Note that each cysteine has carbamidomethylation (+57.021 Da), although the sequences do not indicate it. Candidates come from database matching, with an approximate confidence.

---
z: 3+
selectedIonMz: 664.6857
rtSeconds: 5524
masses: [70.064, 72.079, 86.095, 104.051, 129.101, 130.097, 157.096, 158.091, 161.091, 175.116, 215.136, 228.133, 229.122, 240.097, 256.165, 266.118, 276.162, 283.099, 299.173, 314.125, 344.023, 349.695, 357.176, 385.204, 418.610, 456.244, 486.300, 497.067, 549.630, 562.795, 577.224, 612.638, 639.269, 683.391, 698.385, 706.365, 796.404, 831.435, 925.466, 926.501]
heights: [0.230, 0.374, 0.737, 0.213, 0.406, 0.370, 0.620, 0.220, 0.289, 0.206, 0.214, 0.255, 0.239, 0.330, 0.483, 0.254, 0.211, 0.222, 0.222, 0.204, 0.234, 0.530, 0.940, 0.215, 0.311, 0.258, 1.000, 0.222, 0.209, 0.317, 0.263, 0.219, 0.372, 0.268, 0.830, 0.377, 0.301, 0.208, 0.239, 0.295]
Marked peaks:
mz,ion
175.116,y1 +R
276.162,y2 +T
486.300,y4 +PI
698.385,y6 +PD
349.695,y6^2
926.501,y8 +DI
562.795,y10^2 +PT
157.096,b1 +(+43.01)-I
256.165,b2 +V
385.204,b3 +E
158.091,y1-17
129.101,a1
215.136,IT internal
228.133,QV internal
357.176,VEQ internal
456.244,VEQV internal
70.064,immonium P
72.079,immonium V
86.095,immonium L/I
Peptide call: (+43.01)-IVEQVAANPTDIPDPITR (85%); else something unlisted (15%)
Chemical formula: C86H142N24O30
Monoisotopic mass: 1991.0324 Da
Backbone bonds with an ion: 9 of 17
From protein: Copper-containing nitrite reductase (aniA, I3R6L2)
Precursor neutral mass: 1991.035 Da
Residues whose order the peaks leave open: Q4-N8, P9-T10, D11-I12, P13-D14, P15-I16

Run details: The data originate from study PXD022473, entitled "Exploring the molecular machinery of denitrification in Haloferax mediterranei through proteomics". Organism: Haloferax mediterranei ATCC 33500. The digestion used trypsin. Fragmentation was done with CID.